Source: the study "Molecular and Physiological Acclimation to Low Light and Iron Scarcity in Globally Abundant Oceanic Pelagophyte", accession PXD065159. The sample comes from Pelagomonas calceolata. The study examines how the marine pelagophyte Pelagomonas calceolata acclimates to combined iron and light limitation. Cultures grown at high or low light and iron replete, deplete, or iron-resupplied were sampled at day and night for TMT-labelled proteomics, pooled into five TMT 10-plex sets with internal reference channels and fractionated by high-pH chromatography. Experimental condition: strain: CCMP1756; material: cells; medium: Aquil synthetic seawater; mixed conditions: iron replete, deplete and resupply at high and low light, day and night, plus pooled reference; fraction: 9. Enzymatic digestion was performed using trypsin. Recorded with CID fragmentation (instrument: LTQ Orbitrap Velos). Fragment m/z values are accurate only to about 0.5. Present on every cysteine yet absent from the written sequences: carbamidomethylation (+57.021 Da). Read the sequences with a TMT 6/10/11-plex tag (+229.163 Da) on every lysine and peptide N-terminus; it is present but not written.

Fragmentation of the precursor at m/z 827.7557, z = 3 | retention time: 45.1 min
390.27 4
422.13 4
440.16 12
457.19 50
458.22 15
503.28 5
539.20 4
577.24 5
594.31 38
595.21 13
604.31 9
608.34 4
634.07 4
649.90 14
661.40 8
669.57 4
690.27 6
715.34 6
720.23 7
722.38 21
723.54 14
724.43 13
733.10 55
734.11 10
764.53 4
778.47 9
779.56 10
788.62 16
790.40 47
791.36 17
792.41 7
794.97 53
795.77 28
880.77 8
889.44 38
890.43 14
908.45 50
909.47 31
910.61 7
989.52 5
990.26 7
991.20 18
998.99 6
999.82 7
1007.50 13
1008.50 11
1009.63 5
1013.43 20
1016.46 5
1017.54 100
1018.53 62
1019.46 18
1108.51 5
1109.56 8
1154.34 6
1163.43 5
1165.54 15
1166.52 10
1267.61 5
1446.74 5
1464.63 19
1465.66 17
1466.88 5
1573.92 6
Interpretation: CLTGEVQPTTGTVWQHPNAR, 0.99
Modified residues: only the fixed ones | Molecular formula: C104[13C]4H170N31[15N]O33S | Error: +0.8 ppm | Explained intensity: 70% | Cleavages seen: 16 of 19 | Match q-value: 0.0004 | Source protein: ABC transporter domain-containing protein (PECAL_3P20680, A0A8J2SKK2) | Species: Pelagomonas calceolata | Observed mass: 2480.245 Da | Residues whose order the peaks leave open: P8-T9, P17-A19
Fragment matches:
| m/z | ion |
|---|---|
| 390.27 | b1 |
| 440.16 | y4-17 |
| 457.19 | y4 |
| 458.22 | y4 M+1 |
| 503.28 | b2 |
| 577.24 | y5-17 |
| 594.31 | y5 |
| 595.21 | y5 M+1 |
| 604.31 | b3 |
| 634.07 | y11^2 |
| 649.90 | b10-18^2 |
| 661.40 | b4 |
| 722.38 | y6 |
| 733.10 | y13^2 |
| 778.47 | b13-18^2 |
| 790.40 | b5 |
| 791.36 | b5 M+1 |
| 889.44 | b6 |
| 908.45 | y7 |
| 909.47 | y7 M+1 |
| 990.26 | y18^2 |
| 1007.50 | y8 |
| 1013.43 | b16^2 |
| 1017.54 | b7 |
| 1018.53 | b7 M+1 |
| 1108.51 | y9 |
| 1109.56 | b18-18^2 |
| 1154.34 | b19^2 |
| 1165.54 | y10 |
| 1166.52 | y10 M+1 |
| 1464.63 | y13 |
| 1465.66 | y13 M+1 |
| 1573.92 | b13 |